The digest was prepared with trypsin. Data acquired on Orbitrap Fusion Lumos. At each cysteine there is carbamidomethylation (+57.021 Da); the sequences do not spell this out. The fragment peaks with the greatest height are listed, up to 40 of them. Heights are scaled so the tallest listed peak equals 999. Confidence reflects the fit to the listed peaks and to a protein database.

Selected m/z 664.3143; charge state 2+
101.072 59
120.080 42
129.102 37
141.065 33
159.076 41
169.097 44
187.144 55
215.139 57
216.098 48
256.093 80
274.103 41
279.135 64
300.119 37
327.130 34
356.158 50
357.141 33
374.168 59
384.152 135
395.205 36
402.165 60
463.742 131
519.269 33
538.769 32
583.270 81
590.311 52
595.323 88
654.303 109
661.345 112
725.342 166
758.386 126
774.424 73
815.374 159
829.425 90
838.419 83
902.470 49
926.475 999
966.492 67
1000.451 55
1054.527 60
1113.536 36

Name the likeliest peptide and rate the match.
GTDGAPAYSIYGR (99%)

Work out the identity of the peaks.
395.21 (y3 +YGR) | 595.32 (y5 +SI) | 758.39 (y6 +Y) | 829.43 (y7 +A) | 926.48 (y8 +P) | 463.74 (y8(2+)) | 1054.53 (y10 +GA) | 159.08 (b2 +GT) | 274.10 (b3 +D) | 402.17 (b5 +GA) | 141.07 (b2-H2O) | 256.09 (b3-H2O) | 384.15 (b5-H2O) | 374.17 (a5) | 169.10 (internal-AP)

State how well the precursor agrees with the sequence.
Expected m/z 664.3175; deviation -4.8 ppm.

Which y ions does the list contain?
y3, y5, y6, y7, y8 and y10.

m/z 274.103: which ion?
At m/z 274.103: b3, corresponding to the first 3 residues (GTD), charge 1+.

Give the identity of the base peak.
The signal at m/z 926.475 corresponds to y8, namely the last 8 residues (PAYSIYGR), charge 1+.